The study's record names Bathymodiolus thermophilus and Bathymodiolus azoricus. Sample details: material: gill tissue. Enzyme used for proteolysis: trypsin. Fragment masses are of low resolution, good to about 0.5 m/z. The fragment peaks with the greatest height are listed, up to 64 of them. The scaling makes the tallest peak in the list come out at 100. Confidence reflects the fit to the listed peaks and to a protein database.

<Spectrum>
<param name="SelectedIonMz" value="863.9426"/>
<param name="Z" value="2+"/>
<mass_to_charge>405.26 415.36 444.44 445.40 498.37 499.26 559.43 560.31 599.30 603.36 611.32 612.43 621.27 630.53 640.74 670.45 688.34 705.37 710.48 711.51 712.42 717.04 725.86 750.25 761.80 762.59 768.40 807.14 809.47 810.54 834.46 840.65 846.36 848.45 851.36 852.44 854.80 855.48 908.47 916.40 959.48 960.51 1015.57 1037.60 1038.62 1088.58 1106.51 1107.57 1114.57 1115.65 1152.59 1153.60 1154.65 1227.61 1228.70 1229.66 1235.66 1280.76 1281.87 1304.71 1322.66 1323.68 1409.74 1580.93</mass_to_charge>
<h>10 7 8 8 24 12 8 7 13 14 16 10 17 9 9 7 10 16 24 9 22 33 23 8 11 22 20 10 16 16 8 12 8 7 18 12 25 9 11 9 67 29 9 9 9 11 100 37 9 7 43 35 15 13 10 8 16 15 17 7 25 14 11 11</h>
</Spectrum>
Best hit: IYQSEFTPMADALLK (confident, 99%)
Chemical formula: C79H123N17O24S | Cleavages seen: 7 of 14 | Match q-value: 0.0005 | Measured neutral mass: 1725.871 Da | Order taken from the database: I1-Y2, T7-A10, A12-K15
Annotation: 1106.51 -> y10, 959.48 -> y9, 1107.57 -> y10 isotope, 717.04 -> y13-18(2+), 960.51 -> y9 isotope, 854.80 -> precursor-18(2+), 1322.66 -> y12, 725.86 -> y13(2+), 768.40 -> b6, 851.36 -> b7-18, 621.27 -> b5, 1235.66 -> y11, 1323.68 -> y12 isotope, 603.36 -> b5-18, 852.44 -> b7-18 isotope, 1088.58 -> y10-18, 405.26 -> b3, 444.44 -> y4, 559.43 -> y5, 750.25 -> b6-18, 1304.71 -> y12-18